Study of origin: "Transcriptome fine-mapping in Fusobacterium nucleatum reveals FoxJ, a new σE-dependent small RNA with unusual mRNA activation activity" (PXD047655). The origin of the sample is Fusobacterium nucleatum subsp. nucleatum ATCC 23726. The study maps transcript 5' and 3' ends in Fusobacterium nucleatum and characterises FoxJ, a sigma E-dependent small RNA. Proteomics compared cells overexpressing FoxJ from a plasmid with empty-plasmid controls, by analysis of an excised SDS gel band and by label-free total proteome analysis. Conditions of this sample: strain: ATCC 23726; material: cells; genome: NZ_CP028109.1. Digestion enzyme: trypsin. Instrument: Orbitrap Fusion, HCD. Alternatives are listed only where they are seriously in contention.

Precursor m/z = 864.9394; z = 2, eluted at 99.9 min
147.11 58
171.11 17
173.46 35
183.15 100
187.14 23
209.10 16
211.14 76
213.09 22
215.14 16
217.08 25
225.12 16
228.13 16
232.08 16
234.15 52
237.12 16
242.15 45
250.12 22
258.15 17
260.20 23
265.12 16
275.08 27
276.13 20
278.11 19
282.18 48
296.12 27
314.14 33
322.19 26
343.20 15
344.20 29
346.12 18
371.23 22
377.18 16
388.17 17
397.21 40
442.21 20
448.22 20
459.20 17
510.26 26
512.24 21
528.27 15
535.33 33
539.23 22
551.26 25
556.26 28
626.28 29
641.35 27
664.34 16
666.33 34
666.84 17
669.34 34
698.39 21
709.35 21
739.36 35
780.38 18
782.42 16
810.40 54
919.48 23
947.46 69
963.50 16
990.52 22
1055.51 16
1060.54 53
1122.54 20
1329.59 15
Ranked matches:
#1 PLAC(cam)NILHALNDYSK [uncertain]
#2 PLAC(cam)NILHAINDYSK [uncertain]
Observed mass: 1727.864 Da
Explained peaks, taking the likeliest candidate: 147.11 [y1] | 183.15 [a2] | 209.10 [HA internal] | 211.14 [b2] | 228.13 [NI internal] | 232.08 [AC(cam) internal] | 234.15 [y2] | 275.08 [C(cam)N internal] | 282.18 [b3] | 322.19 [LHA internal] | 346.12 [AC(cam)N internal] | 388.17 [C(cam)NI internal] | 397.21 [y3] | 442.21 [b4] | 459.20 [LAC(cam)N internal] | 512.24 [y4] | 539.23 [b5-NH3] | 556.26 [b5] | 626.28 [y5] | 641.35 [a6] | 666.84 [b12²⁺] | 669.34 [b6] | 739.36 [y6] | 782.42 [b7] | 810.40 [y7] | 919.48 [b8] | 947.46 [y8] | 990.52 [b9] | 1060.54 [y9]